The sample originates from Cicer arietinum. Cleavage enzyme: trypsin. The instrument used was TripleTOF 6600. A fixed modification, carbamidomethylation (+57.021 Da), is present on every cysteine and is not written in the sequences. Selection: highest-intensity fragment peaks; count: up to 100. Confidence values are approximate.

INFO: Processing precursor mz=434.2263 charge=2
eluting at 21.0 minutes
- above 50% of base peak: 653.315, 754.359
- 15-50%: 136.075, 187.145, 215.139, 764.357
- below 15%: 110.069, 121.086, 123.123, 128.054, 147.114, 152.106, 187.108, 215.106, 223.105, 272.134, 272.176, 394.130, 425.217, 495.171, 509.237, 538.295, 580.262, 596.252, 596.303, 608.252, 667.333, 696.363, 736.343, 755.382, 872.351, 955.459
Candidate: LTDDYIK (95%)
Matched intensity: 68%; Cleavages seen: 5 of 6; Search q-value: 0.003; Protein: Ribosome-recycling factor, chloroplastic (LOC101504583, A0A1S2XVK8); Position in protein: 243-249; Protein's organism: Cicer arietinum
Matched peaks:
| m/z | ion |
|---|---|
| 147.11 | y1+ |
| 538.30 | y4+ |
| 653.32 | y5+ |
| 754.36 | y6+ |
| 215.14 | b2+ |
| 608.25 | b5+ |
| 736.34 | y6-H2O+ |
| 187.15 | a2+ |
| 580.26 | a5+ |
| 425.22 | p-H2O++ |
| 495.17 | int(TDDY) |
| 136.08 | immonium Y |